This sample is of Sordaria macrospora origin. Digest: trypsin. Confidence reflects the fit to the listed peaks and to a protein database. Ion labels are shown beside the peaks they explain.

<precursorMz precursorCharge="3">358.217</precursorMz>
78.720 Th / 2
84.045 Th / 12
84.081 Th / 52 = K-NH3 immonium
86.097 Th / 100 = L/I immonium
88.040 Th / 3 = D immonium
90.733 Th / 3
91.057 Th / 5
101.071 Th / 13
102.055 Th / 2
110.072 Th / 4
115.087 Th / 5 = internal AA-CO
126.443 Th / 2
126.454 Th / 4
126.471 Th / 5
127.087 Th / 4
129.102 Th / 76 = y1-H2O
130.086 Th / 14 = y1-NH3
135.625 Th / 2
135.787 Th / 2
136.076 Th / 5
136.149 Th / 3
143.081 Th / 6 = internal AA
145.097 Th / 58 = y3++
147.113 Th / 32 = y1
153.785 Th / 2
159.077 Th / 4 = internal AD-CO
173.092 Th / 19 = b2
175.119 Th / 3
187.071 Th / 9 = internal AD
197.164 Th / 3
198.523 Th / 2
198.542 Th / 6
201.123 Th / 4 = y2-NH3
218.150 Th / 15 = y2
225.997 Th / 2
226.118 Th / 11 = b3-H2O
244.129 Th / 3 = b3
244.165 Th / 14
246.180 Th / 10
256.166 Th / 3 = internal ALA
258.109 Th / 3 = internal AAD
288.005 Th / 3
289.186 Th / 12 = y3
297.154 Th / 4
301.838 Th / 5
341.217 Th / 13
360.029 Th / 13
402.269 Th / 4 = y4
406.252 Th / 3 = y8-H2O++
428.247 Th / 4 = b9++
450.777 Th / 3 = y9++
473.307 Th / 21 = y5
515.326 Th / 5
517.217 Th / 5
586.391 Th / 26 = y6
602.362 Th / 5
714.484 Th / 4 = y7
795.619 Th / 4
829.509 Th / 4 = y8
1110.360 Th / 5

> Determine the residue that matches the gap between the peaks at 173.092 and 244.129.
A gap of 71.037 fits alanine (A), residue mass 71.037.

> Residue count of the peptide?
Number of residues: 11.

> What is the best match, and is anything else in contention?
TAADKLALAAK
ID confidence: 99%

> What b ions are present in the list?
b2, b3 and b9.

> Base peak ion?
Peak m/z 86.097 -> L/I immonium: the immonium ion of leucine or isoleucine.

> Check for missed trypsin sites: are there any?
1, on the C-terminal side of K5.

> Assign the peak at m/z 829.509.
The signal at m/z 829.509 is annotated y8: the last 8 residues (DKLALAAK), charge 1+.